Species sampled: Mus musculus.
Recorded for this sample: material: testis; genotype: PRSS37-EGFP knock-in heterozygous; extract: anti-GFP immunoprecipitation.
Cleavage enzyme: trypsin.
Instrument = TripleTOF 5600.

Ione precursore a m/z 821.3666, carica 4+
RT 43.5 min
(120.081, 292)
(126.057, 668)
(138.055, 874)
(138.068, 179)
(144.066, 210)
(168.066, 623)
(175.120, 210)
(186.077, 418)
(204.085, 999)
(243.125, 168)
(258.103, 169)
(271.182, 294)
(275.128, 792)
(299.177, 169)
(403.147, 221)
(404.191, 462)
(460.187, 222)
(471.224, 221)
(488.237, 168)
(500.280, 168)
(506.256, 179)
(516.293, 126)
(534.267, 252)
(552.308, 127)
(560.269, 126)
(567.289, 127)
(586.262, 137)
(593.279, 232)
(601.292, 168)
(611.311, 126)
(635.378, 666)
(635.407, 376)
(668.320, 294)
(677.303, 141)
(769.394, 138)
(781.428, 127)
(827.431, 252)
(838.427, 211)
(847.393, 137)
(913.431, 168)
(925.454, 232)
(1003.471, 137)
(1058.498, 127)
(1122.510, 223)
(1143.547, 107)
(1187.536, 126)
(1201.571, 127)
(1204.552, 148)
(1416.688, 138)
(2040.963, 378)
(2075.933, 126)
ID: HHFYTNISGLTSFGEK, glycosylated (about 1445 Da of glycan, composition uncertain) [90%]
Peak labels:
120.081: F immonium
138.055: HexNAc fragment
138.068: b2^2
144.066: HexNAc fragment
168.066: HexNAc-2H2O
186.077: HexNAc-H2O
204.085: HexNAc
275.128: b2
404.191: b3-18
567.289: y5
668.320: y6
838.427: y8
913.431: b7
925.454: y9
1122.510: Y2^2
1416.688: y13
2040.963: Y1